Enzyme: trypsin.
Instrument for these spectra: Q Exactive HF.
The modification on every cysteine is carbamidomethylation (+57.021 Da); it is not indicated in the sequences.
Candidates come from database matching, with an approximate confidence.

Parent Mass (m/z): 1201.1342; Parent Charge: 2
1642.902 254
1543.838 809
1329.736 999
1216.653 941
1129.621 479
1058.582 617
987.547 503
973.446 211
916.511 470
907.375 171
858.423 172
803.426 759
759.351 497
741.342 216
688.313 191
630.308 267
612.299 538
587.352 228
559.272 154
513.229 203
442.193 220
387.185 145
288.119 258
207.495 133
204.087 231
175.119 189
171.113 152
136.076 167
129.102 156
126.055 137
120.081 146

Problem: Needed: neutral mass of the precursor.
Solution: Neutral mass: 2400.254 Da; formula: (m/z − 1.00728) × 2.

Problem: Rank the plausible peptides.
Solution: AVSEATAEVDVISAAALSEQQLAK, probability 90%

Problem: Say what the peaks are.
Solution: y1-H2O+ 129.102; b2+ 171.113; internal SEA 288.119; b4+ 387.185; b6+ 559.272; y5+ 587.352; b7-H2O+ 612.299; b7+ 630.308; b8-H2O+ 741.342; b8+ 759.351; y7+ 803.426; b9+ 858.423; y8+ 916.511; b10+ 973.446; y9+ 987.547; y10+ 1058.582; y11+ 1129.621; y12+ 1216.653; y13+ 1329.736; y15+ 1543.838; y16+ 1642.902

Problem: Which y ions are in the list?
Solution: y5, y7, y8, y9, y10, y11, y12, y13, y15 and y16.

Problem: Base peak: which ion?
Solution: m/z 1329.736 is y13+: the last 13 residues (ISAAALSEQQLAK), charge 1+.